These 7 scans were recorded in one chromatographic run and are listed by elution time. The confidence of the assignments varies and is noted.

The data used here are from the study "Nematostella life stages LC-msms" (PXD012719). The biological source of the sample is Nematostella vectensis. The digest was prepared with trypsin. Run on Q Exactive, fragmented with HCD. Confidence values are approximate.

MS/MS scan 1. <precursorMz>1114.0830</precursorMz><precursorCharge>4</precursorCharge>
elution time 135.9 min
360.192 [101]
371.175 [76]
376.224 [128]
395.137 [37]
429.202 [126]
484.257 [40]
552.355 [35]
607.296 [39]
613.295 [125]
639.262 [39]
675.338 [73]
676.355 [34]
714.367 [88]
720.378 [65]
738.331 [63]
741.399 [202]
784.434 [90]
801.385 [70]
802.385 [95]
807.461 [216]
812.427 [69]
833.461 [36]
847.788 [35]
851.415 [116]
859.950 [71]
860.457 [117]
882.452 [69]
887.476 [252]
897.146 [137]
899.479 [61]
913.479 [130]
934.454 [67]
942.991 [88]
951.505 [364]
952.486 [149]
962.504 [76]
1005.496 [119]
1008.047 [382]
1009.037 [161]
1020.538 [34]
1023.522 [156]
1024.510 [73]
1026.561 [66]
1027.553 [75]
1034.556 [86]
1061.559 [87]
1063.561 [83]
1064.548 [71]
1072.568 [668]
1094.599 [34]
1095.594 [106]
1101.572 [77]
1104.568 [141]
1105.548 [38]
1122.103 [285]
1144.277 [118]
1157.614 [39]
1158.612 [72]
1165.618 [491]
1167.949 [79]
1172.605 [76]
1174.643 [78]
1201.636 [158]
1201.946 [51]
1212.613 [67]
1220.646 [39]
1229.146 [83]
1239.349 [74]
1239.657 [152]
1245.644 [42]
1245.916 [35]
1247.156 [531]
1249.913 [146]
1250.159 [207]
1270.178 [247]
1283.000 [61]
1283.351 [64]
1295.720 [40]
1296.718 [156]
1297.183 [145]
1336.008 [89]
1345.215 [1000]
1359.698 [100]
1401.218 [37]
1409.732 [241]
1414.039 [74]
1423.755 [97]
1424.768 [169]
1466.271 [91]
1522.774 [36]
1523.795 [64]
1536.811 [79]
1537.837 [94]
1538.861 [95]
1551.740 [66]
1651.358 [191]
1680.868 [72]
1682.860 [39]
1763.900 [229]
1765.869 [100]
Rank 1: VLYAC[+57.0215]MLTAKPC[+57.0215]LLEPVYSVEIQC[+57.0215]PEIAVGGIYGVLNRR isolated at M+1 - 0.90
Peak assignments: 360.192 (int. PVY), 371.175 (int. PC[+57.0215]L), 376.224 (b3), 395.137 (int. YAC[+57.0215]), 484.257 (int. PC[+57.0215]LL), 607.296 (b5), 675.338 (int. PVYSVE), 738.331 (b6), 807.461 (y15^2+), 851.415 (b7), 882.452 (b15^2+), 887.476 (y16^2+), 897.146 (y24^3+), 934.454 (b8-H2O), 942.991 (y17-NH3^2+), 951.505 (y17^2+), 1005.496 (b9-H2O), 1008.047 (y18^2+), 1063.561 (y19-H2O^2+), 1072.568 (y19^2+), 1105.548 (b19^2+), 1122.103 (y20^2+), 1165.618 (y21^2+), 1247.156 (y22^2+), 1336.008 (y35^3+), 1345.215 (y24^2+), 1359.698 (y36^3+), 1401.218 (y25-NH3^2+), 1409.732 (y25^2+), 1466.271 (y26^2+), 1651.358 (y29^2+), 1763.900 (b15)

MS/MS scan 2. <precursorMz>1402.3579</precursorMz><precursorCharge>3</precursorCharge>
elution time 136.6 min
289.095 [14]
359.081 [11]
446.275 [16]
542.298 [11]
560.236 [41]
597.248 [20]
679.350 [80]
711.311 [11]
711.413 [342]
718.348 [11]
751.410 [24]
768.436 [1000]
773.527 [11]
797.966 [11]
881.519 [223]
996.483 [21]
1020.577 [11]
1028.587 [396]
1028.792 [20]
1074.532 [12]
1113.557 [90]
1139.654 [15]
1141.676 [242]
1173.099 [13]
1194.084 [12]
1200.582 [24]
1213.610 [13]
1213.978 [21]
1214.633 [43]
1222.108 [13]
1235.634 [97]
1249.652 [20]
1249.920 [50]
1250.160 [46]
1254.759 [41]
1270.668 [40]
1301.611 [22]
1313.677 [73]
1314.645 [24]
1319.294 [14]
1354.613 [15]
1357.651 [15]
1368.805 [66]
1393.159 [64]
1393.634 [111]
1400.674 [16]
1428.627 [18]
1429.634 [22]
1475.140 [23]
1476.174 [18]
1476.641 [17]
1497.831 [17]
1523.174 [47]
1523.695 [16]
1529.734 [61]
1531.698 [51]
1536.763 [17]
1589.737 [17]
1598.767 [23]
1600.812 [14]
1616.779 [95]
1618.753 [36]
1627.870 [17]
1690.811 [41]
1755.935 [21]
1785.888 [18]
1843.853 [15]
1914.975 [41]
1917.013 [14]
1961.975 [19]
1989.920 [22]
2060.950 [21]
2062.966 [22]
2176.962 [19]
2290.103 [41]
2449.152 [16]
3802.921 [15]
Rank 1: TGAQAIHPGYGFLSESPEFADLC[+57.0215]QEENIIFIGPPASAIR isolated at M+2 - 0.99
Peak assignments: 289.095 (int. C[+57.0215]Q), 446.275 (y4), 542.298 (b6), 560.236 (int. PEFAD), 679.350 (b7), 711.413 (y7), 751.410 (y8-NH3), 768.436 (y8), 881.519 (y9), 996.483 (b10), 1028.587 (y10), 1141.676 (y11), 1200.582 (b12), 1254.759 (y12), 1313.677 (b13), 1368.805 (y13), 1393.159 (y25-H2O^2+), 1400.674 (b14), 1475.140 (b27^2+), 1497.831 (y14), 1523.174 (b28-NH3^2+), 1529.734 (b15), 1531.698 (b28^2+), 1598.767 (b16-H2O), 1616.779 (b16), 1843.853 (b34^2+), 1914.975 (y17), 1989.920 (b19), 2060.950 (b20), 2449.152 (b23)

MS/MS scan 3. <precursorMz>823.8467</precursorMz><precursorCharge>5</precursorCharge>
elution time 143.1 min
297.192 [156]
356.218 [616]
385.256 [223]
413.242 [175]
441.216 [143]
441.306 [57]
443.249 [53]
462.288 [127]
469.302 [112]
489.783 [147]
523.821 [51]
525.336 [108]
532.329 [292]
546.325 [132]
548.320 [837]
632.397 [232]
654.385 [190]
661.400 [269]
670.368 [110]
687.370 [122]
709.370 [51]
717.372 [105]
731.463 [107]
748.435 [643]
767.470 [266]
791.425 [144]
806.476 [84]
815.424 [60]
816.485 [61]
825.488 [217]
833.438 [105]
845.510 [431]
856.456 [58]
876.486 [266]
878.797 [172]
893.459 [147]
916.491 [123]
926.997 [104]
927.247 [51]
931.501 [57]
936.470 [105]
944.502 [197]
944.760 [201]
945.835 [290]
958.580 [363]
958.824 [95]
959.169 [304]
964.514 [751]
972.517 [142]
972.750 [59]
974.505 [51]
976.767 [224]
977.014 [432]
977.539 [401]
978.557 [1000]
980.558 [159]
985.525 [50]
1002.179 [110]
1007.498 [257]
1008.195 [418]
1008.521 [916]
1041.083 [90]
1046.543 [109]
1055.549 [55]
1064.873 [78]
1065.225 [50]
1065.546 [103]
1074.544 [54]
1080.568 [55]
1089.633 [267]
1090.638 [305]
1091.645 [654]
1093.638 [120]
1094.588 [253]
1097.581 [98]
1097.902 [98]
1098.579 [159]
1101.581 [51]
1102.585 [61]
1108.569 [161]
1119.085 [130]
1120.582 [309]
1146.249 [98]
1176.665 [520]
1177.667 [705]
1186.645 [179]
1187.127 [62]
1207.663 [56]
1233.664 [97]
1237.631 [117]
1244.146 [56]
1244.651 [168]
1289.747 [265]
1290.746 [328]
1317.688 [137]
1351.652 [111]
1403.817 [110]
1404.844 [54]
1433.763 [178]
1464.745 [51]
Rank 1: KPLSVELGPGIMGSIFDGIQRPLKDINEMTQSIYIPR isolated at M+2 - 0.99
Peak assignments: 385.256 (y3), 489.783 (b10^2+), 525.336 (b5), 546.325 (b11^2+), 548.320 (y4), 654.385 (b6), 661.400 (y5), 748.435 (y6), 767.470 (b7), 791.425 (y20^3+), 806.476 (b8-H2O), 876.486 (y7), 878.797 (y22^3+), 916.491 (y23^3+), 964.514 (y25^3+), 977.539 (y8), 978.557 (b10), 1008.195 (y26^3+), 1008.521 (y26^3+ isotope), 1064.873 (y28^3+), 1091.645 (b11), 1098.579 (b21^2+), 1101.581 (y18^2+), 1108.569 (y9), 1186.645 (y20^2+), 1237.631 (y10), 1244.146 (y21^2+), 1244.651 (y21^2+ isotope), 1317.688 (y22^2+), 1351.652 (y11), 1464.745 (y12)

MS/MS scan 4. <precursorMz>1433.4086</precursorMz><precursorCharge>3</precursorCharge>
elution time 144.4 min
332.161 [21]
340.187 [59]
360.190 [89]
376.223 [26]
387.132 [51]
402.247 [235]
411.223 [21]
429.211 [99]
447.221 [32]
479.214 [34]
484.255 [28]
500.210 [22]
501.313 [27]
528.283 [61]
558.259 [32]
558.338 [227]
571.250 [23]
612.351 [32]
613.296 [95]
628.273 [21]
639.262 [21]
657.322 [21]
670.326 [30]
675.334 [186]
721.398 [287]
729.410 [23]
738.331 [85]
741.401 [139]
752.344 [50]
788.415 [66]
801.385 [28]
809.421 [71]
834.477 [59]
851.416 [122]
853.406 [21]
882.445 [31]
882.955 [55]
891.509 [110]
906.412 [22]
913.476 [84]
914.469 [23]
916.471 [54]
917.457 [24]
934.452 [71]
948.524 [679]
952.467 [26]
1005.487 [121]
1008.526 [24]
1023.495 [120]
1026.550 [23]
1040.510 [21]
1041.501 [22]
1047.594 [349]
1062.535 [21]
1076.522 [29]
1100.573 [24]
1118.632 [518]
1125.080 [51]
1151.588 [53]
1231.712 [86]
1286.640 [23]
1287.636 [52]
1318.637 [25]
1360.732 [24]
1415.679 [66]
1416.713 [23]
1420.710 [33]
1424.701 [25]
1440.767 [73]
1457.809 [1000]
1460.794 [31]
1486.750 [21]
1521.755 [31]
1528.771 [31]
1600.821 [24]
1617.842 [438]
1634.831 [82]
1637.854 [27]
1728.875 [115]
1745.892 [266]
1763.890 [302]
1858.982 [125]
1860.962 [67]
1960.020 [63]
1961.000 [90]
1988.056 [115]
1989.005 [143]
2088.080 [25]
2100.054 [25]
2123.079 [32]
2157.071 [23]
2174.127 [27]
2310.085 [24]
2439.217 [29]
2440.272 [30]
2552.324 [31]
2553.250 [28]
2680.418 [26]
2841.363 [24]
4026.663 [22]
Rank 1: VLYAC[+57.0215]MLTAKPC[+57.0215]LLEPVYSVEIQC[+57.0215]PEIAVGGIYGVLNR isolated at M+2 - 0.99
Peak assignments: 340.187 (int. LEP), 360.190 (int. PVY), 376.223 (b3), 387.132 (int. C[+57.0215]PE), 402.247 (y3), 411.223 (int. PEIA), 447.221 (int. PVYS), 479.214 (int. YSVE), 484.255 (int. PC[+57.0215]LL), 501.313 (y4), 558.338 (y5), 675.334 (int. PVYSVE), 721.398 (y6), 729.410 (y14^2+), 738.331 (b6), 809.421 (y15^2+), 834.477 (y7), 851.416 (b7), 882.445 (b15^2+), 891.509 (y8), 934.452 (b8-H2O), 948.524 (y9), 952.467 (b8), 1005.487 (b9-H2O), 1023.495 (b9), 1047.594 (y10), 1118.632 (y11), 1151.588 (b10), 1231.712 (y12), 1360.732 (y13), 1440.767 (y14-NH3), 1457.809 (y14), 1521.755 (b13), 1600.821 (y15-NH3), 1617.842 (y15), 1634.831 (b14), 1728.875 (y16-NH3), 1745.892 (y16), 1763.890 (b15), 1858.982 (y17), 1860.962 (b16), 1960.020 (b17), 1961.000 (y35^2+), 1988.056 (y18), 2123.079 (b18), 2157.071 (y20-NH3), 2174.127 (y20)

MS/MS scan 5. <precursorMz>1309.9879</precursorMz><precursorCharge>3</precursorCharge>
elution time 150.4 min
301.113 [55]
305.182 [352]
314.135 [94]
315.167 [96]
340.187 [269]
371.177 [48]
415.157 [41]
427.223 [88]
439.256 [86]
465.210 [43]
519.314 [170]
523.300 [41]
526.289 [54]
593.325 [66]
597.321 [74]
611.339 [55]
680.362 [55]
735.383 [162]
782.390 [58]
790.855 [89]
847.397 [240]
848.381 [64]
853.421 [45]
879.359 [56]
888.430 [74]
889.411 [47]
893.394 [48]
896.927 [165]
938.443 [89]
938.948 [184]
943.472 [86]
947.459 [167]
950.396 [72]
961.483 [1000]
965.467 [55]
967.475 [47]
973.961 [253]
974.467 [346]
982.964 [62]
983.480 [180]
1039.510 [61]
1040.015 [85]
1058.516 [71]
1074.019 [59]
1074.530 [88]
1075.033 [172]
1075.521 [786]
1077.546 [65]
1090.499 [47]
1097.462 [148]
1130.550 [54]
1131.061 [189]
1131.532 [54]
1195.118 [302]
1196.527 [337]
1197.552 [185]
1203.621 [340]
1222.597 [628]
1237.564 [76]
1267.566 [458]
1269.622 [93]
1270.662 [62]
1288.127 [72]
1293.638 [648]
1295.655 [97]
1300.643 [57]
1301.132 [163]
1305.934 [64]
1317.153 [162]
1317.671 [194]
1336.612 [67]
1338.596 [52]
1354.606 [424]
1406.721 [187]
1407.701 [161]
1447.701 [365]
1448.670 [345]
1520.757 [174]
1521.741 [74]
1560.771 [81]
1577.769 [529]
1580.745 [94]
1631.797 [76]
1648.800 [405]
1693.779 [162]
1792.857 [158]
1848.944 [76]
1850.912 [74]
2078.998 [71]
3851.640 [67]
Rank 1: NDANPETHAFVASPEIVTALSIAGNLAFNPETDTLTGK isolated at M+2 - 0.99
Peak assignments: 301.113 (b3), 305.182 (y3), 314.135 (int. SPE), 340.187 (int. PEI), 415.157 (b4), 439.256 (int. PEIV), 465.210 (int. PETH), 519.314 (y5), 611.339 (int. PEIVTA), 735.383 (y7), 790.855 (b15^2+), 847.397 (b16^2+), 879.359 (b8), 888.430 (b17-NH3^2+), 896.927 (b17^2+), 938.443 (b18-H2O^2+), 938.948 (b18-NH3^2+), 943.472 (y9-H2O), 947.459 (b18^2+), 950.396 (b9), 961.483 (y9), 973.961 (b19-H2O^2+), 974.467 (b19-NH3^2+), 982.964 (b19^2+), 1039.510 (b20^2+), 1040.015 (b20^2+ isotope), 1058.516 (y10-NH3), 1074.019 (b21-H2O^2+), 1074.530 (b21-NH3^2+), 1075.033 (b21-NH3^2+ isotope), 1075.521 (y10), 1097.462 (b10), 1130.550 (b22-H2O^2+), 1131.061 (b22-NH3^2+), 1196.527 (b11), 1203.621 (b24^2+), 1222.597 (y11), 1267.566 (b12), 1293.638 (y12), 1317.153 (b26^2+), 1336.612 (b13-H2O), 1354.606 (b13), 1406.721 (y13), 1520.757 (y14), 1560.771 (y15-NH3), 1577.769 (y15), 1631.797 (y16-NH3), 1648.800 (y16), 1693.779 (b16), 1792.857 (b17), 1848.944 (y18)

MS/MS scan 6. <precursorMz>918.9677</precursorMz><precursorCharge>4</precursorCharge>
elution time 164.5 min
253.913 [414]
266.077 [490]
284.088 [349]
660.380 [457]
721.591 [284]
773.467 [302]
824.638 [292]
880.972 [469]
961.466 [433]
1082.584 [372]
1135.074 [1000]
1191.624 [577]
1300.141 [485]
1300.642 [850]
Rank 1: LAKEAFDDAISELDSLQEESYKDSTLIMQLLR isolated at M+1 - 0.60
Peak assignments: 660.380 (b6), 773.467 (y6), 961.466 (b9), 1135.074 (y19^2+), 1191.624 (y20^2+)

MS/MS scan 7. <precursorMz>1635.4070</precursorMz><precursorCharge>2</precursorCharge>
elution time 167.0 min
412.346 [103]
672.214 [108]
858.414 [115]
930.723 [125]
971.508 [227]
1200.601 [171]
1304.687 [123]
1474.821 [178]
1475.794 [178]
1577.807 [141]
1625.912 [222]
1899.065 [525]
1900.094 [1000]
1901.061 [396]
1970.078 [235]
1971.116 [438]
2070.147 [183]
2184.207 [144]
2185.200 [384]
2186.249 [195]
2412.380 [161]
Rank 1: SEATQDLLLLDVAPLTLGLETAGGVMTAAIKR isolated at M+2 - 0.60
Peak assignments: 858.414 (b8), 971.508 (b9), 1304.687 (y13), 1474.821 (y15), 1625.912 (parent-NH3^2+), 1899.065 (y19), 1970.078 (y20), 2184.207 (y22), 2185.200 (y22 isotope)